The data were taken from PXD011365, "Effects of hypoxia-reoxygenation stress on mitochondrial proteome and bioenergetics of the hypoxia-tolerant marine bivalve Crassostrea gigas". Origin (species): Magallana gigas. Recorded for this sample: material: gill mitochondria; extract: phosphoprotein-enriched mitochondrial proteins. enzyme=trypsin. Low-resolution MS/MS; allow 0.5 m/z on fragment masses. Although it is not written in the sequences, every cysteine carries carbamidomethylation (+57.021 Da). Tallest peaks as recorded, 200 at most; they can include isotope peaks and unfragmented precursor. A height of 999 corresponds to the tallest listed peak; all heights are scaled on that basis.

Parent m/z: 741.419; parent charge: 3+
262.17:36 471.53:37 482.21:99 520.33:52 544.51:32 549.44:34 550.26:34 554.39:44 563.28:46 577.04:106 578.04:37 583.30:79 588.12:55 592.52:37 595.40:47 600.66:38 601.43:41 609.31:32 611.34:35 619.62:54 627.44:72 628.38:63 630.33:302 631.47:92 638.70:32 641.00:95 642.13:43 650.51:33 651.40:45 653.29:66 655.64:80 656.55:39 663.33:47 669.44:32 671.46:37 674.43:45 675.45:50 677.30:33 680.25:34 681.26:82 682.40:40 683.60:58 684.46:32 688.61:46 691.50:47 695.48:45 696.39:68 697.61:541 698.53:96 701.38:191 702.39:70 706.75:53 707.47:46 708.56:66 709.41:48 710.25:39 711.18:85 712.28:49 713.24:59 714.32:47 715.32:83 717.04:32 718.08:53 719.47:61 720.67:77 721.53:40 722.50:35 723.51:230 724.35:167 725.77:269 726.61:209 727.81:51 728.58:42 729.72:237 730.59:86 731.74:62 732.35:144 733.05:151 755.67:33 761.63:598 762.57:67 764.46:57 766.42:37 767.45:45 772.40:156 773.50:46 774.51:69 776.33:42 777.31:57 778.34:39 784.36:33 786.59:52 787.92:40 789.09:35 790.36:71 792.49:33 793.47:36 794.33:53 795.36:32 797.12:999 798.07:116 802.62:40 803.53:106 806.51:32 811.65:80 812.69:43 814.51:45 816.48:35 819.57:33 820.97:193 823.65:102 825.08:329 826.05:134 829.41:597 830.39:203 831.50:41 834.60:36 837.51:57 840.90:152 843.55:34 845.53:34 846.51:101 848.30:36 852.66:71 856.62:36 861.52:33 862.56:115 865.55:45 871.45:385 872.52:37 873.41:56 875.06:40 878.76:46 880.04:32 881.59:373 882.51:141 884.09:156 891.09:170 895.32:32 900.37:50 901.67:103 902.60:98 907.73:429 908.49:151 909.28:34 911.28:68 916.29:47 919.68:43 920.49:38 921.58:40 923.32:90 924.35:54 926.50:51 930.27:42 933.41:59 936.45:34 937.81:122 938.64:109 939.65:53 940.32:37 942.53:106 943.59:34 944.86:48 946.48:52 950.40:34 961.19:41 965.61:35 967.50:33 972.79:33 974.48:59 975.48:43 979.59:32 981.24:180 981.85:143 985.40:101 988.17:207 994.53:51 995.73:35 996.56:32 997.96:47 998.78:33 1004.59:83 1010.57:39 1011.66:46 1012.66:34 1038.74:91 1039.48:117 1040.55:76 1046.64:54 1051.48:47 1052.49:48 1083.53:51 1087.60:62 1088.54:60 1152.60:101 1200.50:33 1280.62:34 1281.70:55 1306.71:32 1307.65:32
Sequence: LGNVDNVTLLLQLGAAPDAVTK
Assignment confidence: 90%
Mods: none
Monoisotopic mass: 2221.2318 Da
Explained intensity: 31%
Bond coverage: 11 of 21
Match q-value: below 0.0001
Taxon: Magallana gigas
Matched peaks:
797.12 b16++
761.63 b15++
829.41 y9
697.61 b13++
630.33 y6
725.77 b14++
988.17 b20++
830.39 y9 isotope
701.38 y7
772.40 y8
1039.48 b10
862.56 y17++
577.04 b11++
942.53 y10
1152.60 b11
482.21 b5-NH3
641.00 b12++
631.47 y6 isotope
1038.74 b21++
1040.55 b10 isotope
702.39 y7 isotope
926.50 b9
773.50 y8 isotope
943.59 y10 isotope
1280.62 b12